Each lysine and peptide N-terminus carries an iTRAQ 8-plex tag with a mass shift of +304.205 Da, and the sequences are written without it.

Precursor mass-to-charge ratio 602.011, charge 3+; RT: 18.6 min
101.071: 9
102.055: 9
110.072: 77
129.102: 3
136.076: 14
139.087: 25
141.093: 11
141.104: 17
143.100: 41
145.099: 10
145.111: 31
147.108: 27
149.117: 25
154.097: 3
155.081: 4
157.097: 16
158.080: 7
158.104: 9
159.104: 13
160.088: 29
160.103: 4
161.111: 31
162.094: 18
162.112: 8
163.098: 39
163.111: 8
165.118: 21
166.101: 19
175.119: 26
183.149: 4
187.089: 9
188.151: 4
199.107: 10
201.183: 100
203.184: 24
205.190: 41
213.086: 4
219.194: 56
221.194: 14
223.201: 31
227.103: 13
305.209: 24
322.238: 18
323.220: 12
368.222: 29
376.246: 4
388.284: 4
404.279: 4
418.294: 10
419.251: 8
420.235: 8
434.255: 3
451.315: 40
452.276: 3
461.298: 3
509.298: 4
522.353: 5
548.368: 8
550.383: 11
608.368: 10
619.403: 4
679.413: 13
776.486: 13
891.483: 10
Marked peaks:
* 451.32 = y1 +K
* 550.38 = y2 +V
* 776.49 = y4 +PE
* 452.28 = b1 +F
* 509.30 = b2 +G
* 608.37 = b3 +V
* 679.41 = b4 +A
* 891.48 = b6 +PD
* 102.06 = immonium E
* 110.07 = immonium H
* 305.21 = intact tag
Matches:
#1 FGVAPDHPEVK, probability 99%
PTMs: only the fixed ones
Elemental formula: C69[13C]14H130N20[15N]2O22
Calculated mass: 1803.0140 Da
Intensity explained: 19%
Bonds covered: 8 of 10
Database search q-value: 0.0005
Neutral mass: 1803.011 Da

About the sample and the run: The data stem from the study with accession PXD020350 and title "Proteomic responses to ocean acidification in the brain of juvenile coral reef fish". The sample is from Acanthochromis polyacanthus. Recorded for this sample: material: whole brain; time: juvenile, 5 weeks old; extract: protein, tryptic peptides, SCX fractionated; mixed channels: control and elevated CO2 (short-term, long-term, inter-generational) for sensitive and tolerant parental phenotypes. Digestion was done with trypsin. The experiment used Q Exactive HF as its mass spectrometer.